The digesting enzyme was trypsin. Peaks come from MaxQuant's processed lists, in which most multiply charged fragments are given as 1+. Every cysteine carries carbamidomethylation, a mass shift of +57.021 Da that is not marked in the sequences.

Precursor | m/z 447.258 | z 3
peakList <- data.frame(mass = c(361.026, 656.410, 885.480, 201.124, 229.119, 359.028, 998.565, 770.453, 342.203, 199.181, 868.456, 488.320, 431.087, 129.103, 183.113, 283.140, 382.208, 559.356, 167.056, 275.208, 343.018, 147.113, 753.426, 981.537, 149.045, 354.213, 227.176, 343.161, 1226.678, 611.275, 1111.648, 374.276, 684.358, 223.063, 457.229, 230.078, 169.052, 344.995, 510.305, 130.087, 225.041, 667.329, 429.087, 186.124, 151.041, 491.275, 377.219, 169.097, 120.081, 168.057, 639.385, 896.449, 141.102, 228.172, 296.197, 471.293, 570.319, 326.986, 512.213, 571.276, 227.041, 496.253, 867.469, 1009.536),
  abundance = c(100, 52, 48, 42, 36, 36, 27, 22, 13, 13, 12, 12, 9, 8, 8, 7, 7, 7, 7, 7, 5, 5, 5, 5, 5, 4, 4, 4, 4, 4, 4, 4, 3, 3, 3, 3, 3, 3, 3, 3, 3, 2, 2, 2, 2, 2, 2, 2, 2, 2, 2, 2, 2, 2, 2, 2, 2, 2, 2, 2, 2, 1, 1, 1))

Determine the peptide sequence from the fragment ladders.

Since the precursor at m/z 447.258 has charge 3+, its neutral mass is 1338.752 Da.

The y ladder begins at 19.018 (water plus a proton) and is read from the C-terminus:
y1 147.113: +128.095 = K
y2 275.208: +128.095 = K
y3 374.276: +99.068 = V
y4 488.320: +114.044 = N
y5 559.356: +71.036 = A
y6 656.410: +97.054 = P
y7 770.453: +114.043 = N
y8 885.480: +115.027 = D
y9 998.565: +113.085 = L/I
y10 1111.648: +113.083 = L/I
y11 1226.678: +115.030 = D
Last y ion to MH+: 113.08 = L/I

b-ion ladder, read starting at the N-terminus, from a single proton (1.007):
b2 229.119: +228.112 = maybe D + L/I, or E + V, or M + P; order not shown
b3 342.203: +113.084 = L/I
b5 570.319: +228.116 = maybe D + L/I, or E + V; order not shown
b6 684.358: +114.039 = N

IDLLDNPANVKK, calculated mass 1338.751 Da, is the peptide that was matched. The steps do not tell L from I, so the letters chosen there are not shown by the ladders.

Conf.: confident, 99%
Marked peaks: 656.410 y6; 885.480 y8; 201.124 a2; 229.119 b2; 998.565 y9; 770.453 y7; 342.203 b3; 199.181 LL-CO internal; 868.456 y8-NH3; 488.320 y4; 129.103 y1-H2O; 283.140 NPA internal; 382.208 PANV internal; 559.356 y5; 275.208 y2; 147.113 y1; 753.426 y7-NH3; 981.537 y9-NH3; 227.176 LL internal; 343.161 LDN internal; 1226.678 y11; 1111.648 y10; 374.276 y3; 684.358 b6; 457.229 DLLD internal; 230.078 DN internal; 510.305 PANVK internal; 130.087 y1-NH3; 667.329 b6-NH3; 491.275 y9-NH3++; 377.219 y7-NH3++; 169.097 PA internal; 639.385 y6-NH3; 141.102 PA-CO internal; 228.172 VK internal; 471.293 y4-NH3; 570.319 b5; 867.469 y8-H2O